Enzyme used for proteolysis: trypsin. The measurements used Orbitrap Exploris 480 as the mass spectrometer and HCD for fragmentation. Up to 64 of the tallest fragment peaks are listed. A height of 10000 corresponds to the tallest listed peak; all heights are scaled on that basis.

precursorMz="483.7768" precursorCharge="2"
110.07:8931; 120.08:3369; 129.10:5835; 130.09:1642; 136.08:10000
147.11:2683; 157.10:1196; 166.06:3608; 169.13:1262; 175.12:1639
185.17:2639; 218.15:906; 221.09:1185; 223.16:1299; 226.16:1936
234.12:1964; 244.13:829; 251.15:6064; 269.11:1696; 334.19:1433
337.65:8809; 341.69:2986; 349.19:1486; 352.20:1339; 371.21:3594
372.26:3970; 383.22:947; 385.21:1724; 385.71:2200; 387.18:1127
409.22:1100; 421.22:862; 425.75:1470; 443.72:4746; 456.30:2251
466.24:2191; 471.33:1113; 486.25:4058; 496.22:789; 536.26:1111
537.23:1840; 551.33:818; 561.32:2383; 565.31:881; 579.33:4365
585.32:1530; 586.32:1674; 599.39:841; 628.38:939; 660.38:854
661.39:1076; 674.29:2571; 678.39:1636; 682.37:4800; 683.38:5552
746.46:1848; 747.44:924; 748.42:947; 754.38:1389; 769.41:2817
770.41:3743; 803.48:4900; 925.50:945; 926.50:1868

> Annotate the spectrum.
y1 +K 147.11 | y3 +PK 372.26 | y4 +V 471.33 | y5 +Q 599.39 | y6 +F 746.46 | y7 +G 803.48 | b2 +YG 221.09 | b4 +FQ 496.22 | y1-18 129.10 | y1-17 130.09 | immonium F 120.08 | immonium Y 136.08

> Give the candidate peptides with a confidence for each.
1. YGFQVPKK | confident
Further peaks fit a co-eluting peptide: IHTGIGVSPVHMAK/3 at m/z 482.94, with y2 218.15 | b2 251.15 | y3 349.19 | b3 352.20 | b4 409.22 | y4 486.25 | b6 579.33 | y5 585.32 | b7 678.39 | y6 682.37 | y7 769.41 | y9 925.50